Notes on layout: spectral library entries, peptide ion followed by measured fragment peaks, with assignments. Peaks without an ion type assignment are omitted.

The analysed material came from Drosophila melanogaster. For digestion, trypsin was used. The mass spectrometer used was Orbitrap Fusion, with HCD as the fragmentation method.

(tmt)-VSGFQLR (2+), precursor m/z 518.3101
(120.081,39) "imm(F)"
(158.092,31) "y1-NH3+"
(175.119,90) "y1+"
(230.170,89) "whole tag"
(242.150,3) "int(QL)"
(271.176,21) "y2-NH3+"
(276.134,8) "int(FQ)"
(288.203,10) "y2+"
(292.129,6) "int(SGF)"
(301.243,30) "a1+"
(329.238,32) "b1+"
(333.155,4) "int(GFQ)"
(399.235,7) "y3-NH3+"
(416.272,12) "b2+"
(420.187,11) "int(SGFQ)"
(473.292,79) "b3+"
(509.306,9) "parent-H2O++"
(563.330,4) "y4+"
(592.365,39) "a4+"
(620.359,100) "b4+"
(690.356,5) "y6-NH3+"
(707.383,69) "y6+"
(720.424,26) "a5+"
(730.409,4) "b5-H2O+"
(731.389,3) "b5-NH3+"
(748.419,94) "b5+"
(833.508,7) "a6+"
(844.476,3) "b6-NH3+"
(861.504,12) "b6+"
Estimated probability: 0.98

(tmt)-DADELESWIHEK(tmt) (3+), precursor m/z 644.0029
(159.092,61) "imm(W)"
(223.155,2) "int(IH-CO)"
(230.170,19) "whole tag"
(239.114,3) "int(HE-CO)"
(243.134,2) "int(EL)"
(246.123,5) "int(SW-CO)"
(249.098,2) "int(HE-H2O)"
(251.150,5) "int(IH)"
(267.108,7) "int(HE)"
(274.118,5) "int(SW)"
(321.692,57) "y3++"
(345.197,7) "b1+"
(376.275,52) "y1+"
(378.233,6) "y4++"
(416.234,4) "b2+"
(471.273,2) "y5++"
(487.307,7) "y2-H2O+"
(505.318,84) "y2+"
(514.789,3) "y6++"
(531.261,29) "b3+"
(632.308,6) "a4+"
(638.000,2) "parent-H2O+++"
(642.377,100) "y3+"
(660.303,60) "b4+"
(713.346,2) "b10++"
(745.393,7) "a5+"
(755.461,24) "y4+"
(773.387,41) "b5+"
(874.435,7) "a6+"
(902.430,45) "b6+"
(941.540,4) "y5+"
(961.467,8) "a7+"
(971.451,35) "b7-H2O+"
(989.462,58) "b7+"
(1028.571,5) "y6+"
(1147.546,11) "a8+"
(1157.531,11) "b8-H2O+"
(1157.613,2) "y7+"
(1175.541,10) "b8+"
(1288.625,6) "b9+"
Estimated probability: 0.99

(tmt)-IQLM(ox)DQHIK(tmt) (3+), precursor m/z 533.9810
(223.155,6) "int(HI-CO)"
(230.170,43) "whole tag"
(251.149,4) "int(HI)"
(313.712,22) "y3++"
(315.259,9) "a1+"
(343.253,16) "b1+"
(369.227,13) "y4-NH3++"
(376.275,100) "y1+"
(443.316,3) "a2+"
(471.312,35) "b2+"
(489.358,88) "y2+"
(512.647,20) "parent-CH4SO+++"
(528.307,3) "parent-NH3+++"
(556.401,8) "a3+"
(584.395,27) "b3+"
(626.417,22) "y3+"
(667.433,8) "b4-CH4SO+"
(731.431,5) "b4+"
(737.449,6) "y4-NH3+"
(782.459,47) "b5-CH4SO+"
(846.458,15) "b5+"
(869.503,5) "y5+"
(910.517,26) "b6-CH4SO+"
(946.521,3) "a6+"
(952.539,3) "y6-CH4SO+"
(974.515,11) "b6+"
Estimated probability: 0.99

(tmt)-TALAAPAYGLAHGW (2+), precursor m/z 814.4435
(136.075,12) "imm(Y)"
(167.092,3) "int(HG-CO)"
(169.097,4) "int(AP)"
(181.108,6) "int(AH-CO)"
(195.087,19) "int(HG)"
(209.103,14) "int(AH)"
(230.169,21) "whole tag"
(262.118,4) "y2+"
(266.124,5) "int(AHG)"
(303.222,3) "a1+"
(331.217,10) "b1+"
(332.159,3) "int(PAY)"
(374.259,3) "a2+"
(379.207,3) "int(GLAH)"
(381.165,6) "y3-H2O+"
(389.181,9) "int(PAYG)"
(399.176,36) "y3+"
(402.254,18) "b2+"
(470.213,7) "y4+"
(487.342,5) "a3+"
(502.264,3) "int(PAYGL)"
(515.337,27) "b3+"
(558.380,4) "a4+"
(573.301,5) "int(PAYGLA)"
(586.374,56) "b4+"
(629.416,5) "a5+"
(640.318,4) "y6+"
(657.411,100) "b5+"
(683.885,2) "b12++"
(712.397,3) "b13++"
(754.466,3) "b6+"
(797.506,4) "a7+"
(803.381,3) "y7+"
(825.501,33) "b7+"
(960.569,5) "a8+"
(971.470,5) "y9+"
(988.564,11) "b8+"
(1045.585,37) "b9+"
(1130.674,4) "a10+"
(1158.668,18) "b10+"
(1229.705,20) "b11+"
Estimated probability: 0.99